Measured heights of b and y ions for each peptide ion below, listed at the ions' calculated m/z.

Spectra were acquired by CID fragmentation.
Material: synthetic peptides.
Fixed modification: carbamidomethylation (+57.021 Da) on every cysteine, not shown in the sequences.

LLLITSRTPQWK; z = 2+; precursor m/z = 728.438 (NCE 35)
227.175	214	b2
333.192	253	y2
340.259	266	b3
399.266	7	b7++
408.230	80	y6++
451.746	7	y7++
453.344	36	b4
461.251	23	y3
498.316	5	b9++
502.270	136	y8++
554.391	32	b5
558.303	597	y4
558.812	597	y9++
562.345	28	b10++
615.354	636	y10++
641.423	80	b6
655.385	95	b11++
659.351	164	y5
671.896	287	y11++
797.524	287	b7
815.452	122	y6
898.572	505	b8
902.484	413	y7
995.625	16	b9
1003.532	999	y8
1116.616	358	y9
1123.683	631	b10
1229.700	220	y10
1309.763	234	b11
1342.784	7	y11

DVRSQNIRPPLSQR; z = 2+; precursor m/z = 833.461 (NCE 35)
303.178	1	y2
371.204	18	b3
390.210	11	y3
407.214	1	b7++
427.254	2	y7++
458.236	5	b4
485.265	6	b8++
503.294	4	y4
582.318	3	b10++
586.294	10	b5
600.346	7	y5
638.860	10	b11++
648.363	31	y11++
682.376	20	b12++
697.399	240	y6
700.337	21	b6
726.413	25	y12++
746.405	190	b13++
775.947	999	y13++
813.421	81	b7
853.500	6	y7
966.584	9	y8
969.522	56	b8
1066.575	3	b9
1080.627	6	y9
1163.628	1	b10
1208.686	7	y10
1276.712	7	b11
1295.718	13	y11
1363.744	3	b12
1451.819	1	y12
1491.803	20	b13

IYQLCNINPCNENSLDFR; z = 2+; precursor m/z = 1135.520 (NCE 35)
322.187	25	y2
405.213	23	b3
437.214	57	y3
518.297	8	b4
550.298	20	y4
577.748	3	y9++
637.330	42	y5
678.328	27	b5
751.373	64	y6
792.371	49	b6
796.860	2	y13++
876.875	20	y14++
880.416	59	y7
905.455	225	b7
933.417	21	y15++
994.459	56	y8
997.446	67	y16++
1019.498	279	b8
1116.551	24	b9
1154.490	45	y9
1251.542	999	y10
1276.581	19	b10
1365.585	633	y11
1390.624	36	b11
1478.669	59	y12
1519.667	42	b12
1592.712	89	y13
1633.710	27	b13
1720.742	17	b14
1752.743	70	y14
1833.826	42	b15
1865.827	27	y15
1948.853	47	b16
1993.885	1	y16

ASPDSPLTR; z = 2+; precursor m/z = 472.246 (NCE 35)
159.076	9	b2
175.119	2	y1
256.129	1	b3
276.167	1	y2
287.171	1	y5++
371.156	4	b4
389.251	1	y3
393.211	999	y7++
436.727	11	y8++
458.188	7	b5
486.303	13	y4
555.241	1	b6
573.336	13	y5
668.325	1	b7
688.362	6	y6
769.373	2	b8
785.415	50	y7
872.447	1	y8

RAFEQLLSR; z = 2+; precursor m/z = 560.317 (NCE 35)
175.119	248	y1
228.146	49	b2
244.663	53	y4++
252.632	7	b4++
262.151	78	y2
308.692	3	y5++
316.661	48	b5++
373.203	32	b6++
373.214	32	y6++
375.214	170	b3
375.235	170	y3
446.748	2	y7++
473.261	72	b8++
488.319	134	y4
504.257	899	b4
616.378	999	y5
632.315	437	b5
745.399	886	b6
745.420	886	y6
858.483	699	b7
892.489	457	y7
945.515	558	b8
963.526	836	y8

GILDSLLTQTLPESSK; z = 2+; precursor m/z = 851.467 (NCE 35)
284.197	3	b3
321.177	49	y3
399.224	12	b4
445.235	1	y8++
450.219	15	y4
486.256	15	b5
547.272	999	y5
552.301	1	y10++
599.340	61	b6
652.359	3	y12++
660.356	190	y6
709.872	5	y13++
712.424	95	b7
761.404	167	y7
766.414	15	y14++
813.472	83	b8
822.956	40	y15++
889.463	111	y8
941.530	70	b9
990.510	256	y9
1042.578	135	b10
1103.594	153	y10
1155.662	384	b11
1216.678	28	y11
1252.715	8	b12
1303.710	24	y12
1381.757	34	b13
1418.737	17	y13
1468.789	21	b14
1531.821	2	y14
1555.821	14	b15